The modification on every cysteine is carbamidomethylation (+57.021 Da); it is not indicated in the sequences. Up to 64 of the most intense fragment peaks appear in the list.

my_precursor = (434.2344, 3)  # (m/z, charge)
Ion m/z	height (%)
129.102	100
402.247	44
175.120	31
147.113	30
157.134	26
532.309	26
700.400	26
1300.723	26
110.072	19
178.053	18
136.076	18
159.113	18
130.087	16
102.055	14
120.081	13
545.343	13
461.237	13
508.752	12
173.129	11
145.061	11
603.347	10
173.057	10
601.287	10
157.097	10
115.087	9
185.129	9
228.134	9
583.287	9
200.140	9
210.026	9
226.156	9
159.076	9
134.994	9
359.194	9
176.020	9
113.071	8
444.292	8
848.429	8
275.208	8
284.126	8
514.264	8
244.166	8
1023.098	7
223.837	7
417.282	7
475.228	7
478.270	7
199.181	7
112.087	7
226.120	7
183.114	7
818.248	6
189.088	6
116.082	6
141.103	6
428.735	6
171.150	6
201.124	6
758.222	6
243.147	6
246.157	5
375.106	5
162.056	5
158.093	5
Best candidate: [Carbamyl]-ENKVSPADAAKK
Match confidence: probable, 85%
PTMs: carbamylation on the N-terminus | Chemical formula: C54H93N17O20 | Error: +2.4 ppm | Matched intensity: 35% | Bond coverage: 8 of 11 | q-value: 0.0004 | Protein: Small ribosomal subunit protein eS26A (RPS26A, P39938) | Residues: 106-117 | Species: Saccharomyces cerevisiae
Peaks accounted for:
mz,ion
147.113,y1 +K
275.208,y2 +K
417.282,y4 +AA
532.309,y5 +D
603.347,y6 +A
700.400,y7 +P
173.057,b1 +[Carbamyl]-E
514.264,b4 +NKV
129.102,y1-H2O
130.087,y1-NH3
583.287,b5-H2O
145.061,a1
284.126,internal-PAD
102.055,Imm-E

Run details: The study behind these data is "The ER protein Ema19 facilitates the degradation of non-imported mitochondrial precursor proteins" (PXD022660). The study covers Chlamydomonas reinhardtii and Saccharomyces cerevisiae. Recorded for this sample: material: cell lysate; medium: full medium with 2% glucose; extract: GFP-Trap co-immunoprecipitation, on-bead tryptic digest. The proteins underwent trypsin digestion. Analysis was carried out on Q Exactive HF. Charge deconvolution was applied to those fragments whose charge was readable.